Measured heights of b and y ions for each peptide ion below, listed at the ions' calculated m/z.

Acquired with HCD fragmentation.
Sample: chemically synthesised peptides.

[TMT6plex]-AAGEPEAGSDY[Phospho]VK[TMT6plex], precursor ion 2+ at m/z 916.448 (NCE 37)
(301.207, 50.0) b1
(372.244, 33.0) b2
(376.276, 61.0) y1
(429.266, 31.0) b3
(475.344, 14.0) y2
(558.308, 100.0) b4
(637.797, 2.0) y9(2+)
(655.361, 5.0) b5
(718.374, 21.0) y3
(784.404, 19.0) b6
(833.401, 5.0) y4
(855.441, 10.0) b7
(912.462, 4.0) b8
(920.433, 5.0) y5
(977.454, 10.0) y6
(999.494, 2.0) b9
(1048.491, 9.0) y7
(1114.521, 12.0) b10
(1274.587, 14.0) y9
(1357.551, 2.0) b11
(1456.620, 2.0) b12
(1460.651, 2.0) y11
(1531.688, 1.0) y12

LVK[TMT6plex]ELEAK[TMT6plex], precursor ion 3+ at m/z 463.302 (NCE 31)
(213.160, 14.0) b2
(285.712, 14.0) b3(2+)
(350.234, 11.0) b4(2+)
(376.276, 34.0) y1
(447.313, 63.0) y2
(570.418, 17.0) b3
(576.355, 100.0) y3
(588.374, 64.0) y6(2+)
(637.908, 8.0) y7(2+)
(689.440, 18.0) y4
(699.460, 27.0) b4
(812.544, 2.0) b5
(818.482, 6.0) y5

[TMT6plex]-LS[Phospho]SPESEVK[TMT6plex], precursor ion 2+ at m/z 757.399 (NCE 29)
(343.254, 91.0) b1
(376.276, 100.0) y1
(459.261, 3.0) y6(2+)
(475.344, 56.0) y2
(510.253, 42.0) b2
(597.285, 30.0) b3
(604.387, 12.0) y3
(691.419, 49.0) y4
(820.461, 9.0) y5
(823.380, 13.0) b5
(917.514, 96.0) y6
(1004.546, 79.0) y7
(1039.455, 7.0) b7
(1138.523, 9.0) b8
(1171.545, 7.0) y8

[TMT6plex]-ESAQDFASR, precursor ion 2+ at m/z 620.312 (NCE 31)
(175.119, 26.0) y1
(262.151, 3.0) y2
(333.188, 4.0) y3
(359.213, 22.0) b1
(446.245, 8.0) b2
(480.257, 100.0) y4
(517.282, 11.0) b3
(595.283, 4.0) y5
(645.341, 11.0) b4
(723.342, 3.0) y6
(760.367, 84.0) b5
(794.379, 4.0) y7
(881.411, 15.0) y8
(907.436, 12.0) b6
(978.473, 11.0) b7
(1065.505, 8.0) b8

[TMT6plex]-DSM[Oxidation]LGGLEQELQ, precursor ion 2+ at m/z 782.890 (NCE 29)
(147.076, 100.0) y1
(260.160, 73.0) y2
(345.197, 16.0) b1
(579.265, 20.0) b3
(692.349, 27.0) b4
(749.370, 19.0) b5
(806.392, 53.0) b6
(919.476, 63.0) b7
(1048.518, 60.0) b8
(1176.577, 23.0) b9
(1305.619, 51.0) b10
(1418.703, 25.0) b11

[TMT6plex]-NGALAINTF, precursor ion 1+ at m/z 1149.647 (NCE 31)
(344.213, 11.0) b1
(401.235, 9.0) b2
(472.272, 41.0) b3
(585.356, 62.0) b4
(656.393, 100.0) b5
(769.477, 45.0) b6
(883.520, 31.0) b7
(984.568, 12.0) b8

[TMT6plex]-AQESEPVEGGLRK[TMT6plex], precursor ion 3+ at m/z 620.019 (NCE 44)
(266.692, 2.0) y2(2+)
(301.207, 97.0) b1
(323.234, 2.0) y3(2+)
(351.745, 2.0) y4(2+)
(376.276, 90.0) y1
(380.256, 27.0) y5(2+)
(429.266, 86.0) b2
(444.777, 1.0) y6(2+)
(494.311, 2.0) y7(2+)
(532.377, 2.0) y2
(542.837, 20.0) y8(2+)
(558.308, 100.0) b3
(645.341, 71.0) b4
(645.461, 2.0) y3
(650.875, 2.0) y10(2+)
(702.482, 3.0) y4
(715.396, 5.0) y11(2+)
(759.504, 23.0) y5
(774.383, 92.0) b5
(779.425, 2.0) y12(2+)
(888.546, 11.0) y6
(987.615, 5.0) y7
(1084.668, 34.0) y8
(1099.547, 3.0) b8
(1213.710, 3.0) y9
(1300.742, 7.0) y10
(1429.785, 3.0) y11

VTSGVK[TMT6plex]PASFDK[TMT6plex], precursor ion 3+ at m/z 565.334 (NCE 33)
(201.123, 23.5) b2
(345.177, 3.5) b4
(376.276, 40.0) y1
(447.250, 23.5) y6(2+)
(485.300, 3.5) b8(2+)
(491.303, 20.0) y2
(625.879, 54.1) y7(2+)
(638.371, 15.3) y3
(675.413, 3.5) y8(2+)
(703.924, 22.4) y9(2+)
(725.403, 32.9) y4
(747.440, 100.0) y10(2+)
(796.440, 14.1) y5
(797.964, 23.5) y11(2+)
(801.503, 16.5) b6
(893.493, 84.7) y6

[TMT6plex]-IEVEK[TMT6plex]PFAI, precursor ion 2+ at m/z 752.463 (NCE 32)
(343.254, 39.0) b1
(447.260, 12.0) y4
(472.297, 34.0) b2
(529.337, 86.0) b5(2+)
(571.365, 18.0) b3
(577.863, 7.0) b6(2+)
(651.397, 66.0) b7(2+)
(686.916, 100.0) b8(2+)
(700.408, 29.0) b4
(804.518, 24.0) y5
(933.561, 12.0) y6
(1032.629, 18.0) y7
(1057.666, 11.0) b5
(1161.672, 24.0) y8

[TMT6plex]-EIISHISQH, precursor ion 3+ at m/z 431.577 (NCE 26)
(156.077, 100.0) y1
(284.135, 3.0) y2
(311.159, 17.0) y5(2+)
(354.675, 9.0) y6(2+)
(359.213, 12.0) b1
(371.167, 30.0) y3
(405.240, 43.0) b5(2+)
(461.782, 11.0) b6(2+)
(472.297, 47.0) b2
(484.251, 35.0) y4
(505.298, 19.0) b7(2+)
(569.327, 24.0) b8(2+)
(585.381, 36.0) b3
(621.310, 10.0) y5
(672.413, 69.0) b4
(708.342, 14.0) y6
(809.472, 12.0) b5

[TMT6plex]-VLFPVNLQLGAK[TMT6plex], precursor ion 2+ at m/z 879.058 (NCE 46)
(329.239, 100.0) b1
(376.276, 19.0) y1
(442.323, 67.0) b2
(447.313, 8.0) y2
(504.334, 21.0) y3
(589.391, 33.0) b3
(617.418, 14.0) y4
(686.444, 2.0) b4
(745.477, 5.0) y5
(785.512, 4.0) b5
(858.561, 3.0) y6
(899.555, 5.0) b6
(972.604, 2.0) y7
(1012.639, 1.0) b7
(1168.725, 1.0) y9